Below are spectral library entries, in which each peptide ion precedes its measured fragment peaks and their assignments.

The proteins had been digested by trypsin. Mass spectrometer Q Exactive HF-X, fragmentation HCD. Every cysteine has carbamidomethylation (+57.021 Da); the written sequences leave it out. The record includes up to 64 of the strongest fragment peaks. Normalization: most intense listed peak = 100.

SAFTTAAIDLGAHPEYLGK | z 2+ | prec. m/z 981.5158
• 120.083	52 = Imm-F
• 129.104	7 = y1-H2O
• 147.115	6 = y1
• 159.079	11 = b2
• 185.095	8
• 204.137	36 = y2
• 231.116	7 = int FT-H2O
• 249.127	13 = int FT
• 261.127	10
• 272.175	9
• 306.149	31 = b3
• 317.223	23 = y3
• 332.165	9
• 343.165	6
• 345.182	7 = int TTAA
• 362.174	6
• 377.186	6
• 389.189	18 = b4-H2O
• 403.205	6
• 407.198	20 = b4
• 454.215	6
• 472.226	25
• 474.242	6
• 480.291	15 = y4
• 490.235	28 = b5-H2O
• 492.250	7
• 503.254	8 = int PEYL
• 508.246	8 = b5
• 516.251	6
• 525.250	6
• 543.262	37
• 561.274	36 = b6-H2O
• 579.283	20 = b6
• 614.301	22
• 632.312	38 = b7-H2O
• 650.321	29 = b7
• 678.368	6
• 692.373	8 = y13^2
• 706.386	100 = y6
• 727.895	8 = y14^2
• 745.399	9 = b8-H2O
• 763.409	10 = b8
• 768.378	7
• 778.419	13 = y15^2
• 825.431	7 = y7-H2O
• 828.945	16 = y16^2
• 843.446	26 = y7
• 878.438	7 = b9
• 902.479	10 = y17^2
• 902.980	15 = y17^2 isotope
• 914.485	14 = y8
• 963.506	6
• 971.507	57 = y9
• 996.490	7
• 1071.534	7
• 1084.593	44 = y10
• 1181.620	6 = y11-H2O
• 1199.621	80 = y11
• 1256.647	19 = b13
• 1312.708	56 = y12
• 1383.745	60 = y13
• 1454.781	35 = y14
• 1555.834	23 = y15
• 1656.884	9 = y16
Estimated confidence: confident

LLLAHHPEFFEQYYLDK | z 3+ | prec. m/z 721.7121
• 110.073	11 = Imm-H
• 120.083	42 = Imm-F
• 129.104	15 = y1-H2O
• 130.067	9
• 130.088	6 = y1-NH3
• 132.083	6
• 136.078	11 = Imm-Y
• 147.115	13 = y1
• 159.094	12
• 175.089	58
• 187.089	13
• 199.111	5
• 199.183	59 = a2
• 213.162	6
• 226.121	13
• 227.106	10
• 227.178	31 = b2
• 233.135	11
• 244.169	9
• 261.160	10
• 262.146	11 = y2
• 274.123	12
• 300.948	5
• 306.164	59
• 312.233	8
• 322.191	11 = int LAH
• 334.159	54
• 346.164	8 = int AHH
• 358.213	6
• 375.228	7 = y3
• 389.220	21
• 391.181	28
• 431.257	10
• 459.253	11 = int LAHH
• 488.289	7
• 510.257	9
• 525.265	11
• 538.301	7 = y4
• 646.360	16
• 648.312	9
• 664.809	6
• 701.357	7 = y5
• 712.859	6
• 715.900	16
• 731.887	6 = b12^2
• 761.389	9
• 799.382	6 = y12-H2O^2
• 803.539	14
• 808.384	6 = y12^2
• 829.435	8
• 848.423	9
• 905.444	43
• 912.429	6 = y14^2
• 958.456	6 = y7
• 968.979	21 = y15^2
• 1026.021	6
• 1049.521	7
• 1052.511	19
• 1105.528	6 = y8
• 1109.537	100
• 1163.678	8
• 1227.690	7
• 1252.623	5
• 1478.700	18 = y11
Estimated confidence: confident

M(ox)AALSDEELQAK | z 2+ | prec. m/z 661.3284
• 101.072	5 = Imm-Q
• 104.055	7 = Imm-M
• 127.088	9
• 129.104	6 = y1-H2O
• 133.087	4
• 147.115	6 = y1
• 155.084	10 = b2-CH4SO
• 157.135	3
• 173.131	7
• 175.092	8
• 191.087	51 = a2
• 198.090	8
• 201.126	7 = y2-NH3
• 203.088	7
• 218.153	11 = y2
• 219.083	100 = b2
• 226.122	14 = b3-CH4SO
• 230.080	3
• 244.169	8
• 262.126	16 = a3
• 272.109	3 = b3-H2O
• 272.163	8 = int ALS
• 290.121	75 = b3
• 300.930	5
• 318.115	4
• 328.202	4 = y3-H2O
• 329.184	6 = y3-NH3
• 339.207	4 = b4-CH4SO
• 346.212	11 = y3
• 358.140	4
• 375.211	4 = a4
• 403.206	8 = b4
• 459.298	13 = y4
• 461.157	4 = int SDEE
• 474.273	4
• 574.240	5
• 588.345	7 = y5
• 592.803	11
• 597.793	3
• 629.326	14 = precursor-CH4SO^2
• 652.320	3 = precursor-H2O^2
• 652.813	3 = precursor-NH3^2
• 676.352	3
• 677.351	3
• 717.391	11 = y6
• 773.338	4
• 791.378	7
• 792.384	9
• 822.340	9
• 832.413	16 = y7
• 861.483	3
• 862.458	4
• 863.407	4
• 901.431	3 = y8-H2O
• 919.449	71 = y8
• 936.378	4
• 963.535	6
• 993.454	3
• 994.467	10
• 1032.533	51 = y9
• 1103.572	36 = y10
• 1174.620	7 = y11
• 1175.600	4
• 1184.595	6
Estimated confidence: confident

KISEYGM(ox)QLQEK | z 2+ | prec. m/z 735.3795
• 101.073	3 = Imm-Q
• 101.109	6 = a1
• 129.104	100 = y1-H2O
• 130.088	6 = y1-NH3
• 136.078	6 = Imm-Y
• 147.114	14 = y1
• 171.115	2
• 189.092	2
• 197.167	12
• 202.085	16
• 214.194	3 = a2
• 224.177	4 = b2-H2O
• 240.138	3
• 242.190	13 = b2
• 250.096	2
• 251.107	2
• 258.148	9 = y2-H2O
• 276.158	10 = y2
• 300.934	11
• 320.128	3
• 329.225	2 = b3
• 386.209	6 = y3-H2O
• 387.192	6 = y3-NH3
• 404.221	9 = y3
• 417.885	5
• 417.952	2
• 430.270	3 = a4
• 446.265	2
• 458.266	5 = b4
• 488.189	2
• 517.306	7 = y4
• 577.271	2
• 589.235	2
• 593.336	4 = a5
• 602.363	3
• 607.241	2
• 621.330	5 = b5
• 645.373	2 = y5
• 662.332	2 = b11^2
• 671.346	25
• 694.867	4
• 703.380	62 = precursor-CH4SO^2
• 717.335	5
• 726.372	6 = precursor-H2O^2
• 726.869	10 = precursor-NH3^2
• 785.430	8
• 825.382	2 = b7
• 831.426	3 = y7-H2O
• 849.419	12 = y7
• 936.388	2
• 948.488	7 = y8-CH4SO
• 953.440	6 = b8
• 989.502	6
• 1012.485	11 = y8
• 1066.537	7 = b9
• 1104.523	7
• 1130.619	3
• 1141.531	7 = y9
• 1164.569	21 = y10-CH4SO
• 1194.578	3 = b10
• 1228.570	38 = y10
• 1277.645	5 = y11-CH4SO
• 1323.631	4 = b11
• 1341.657	9 = y11
Estimated confidence: confident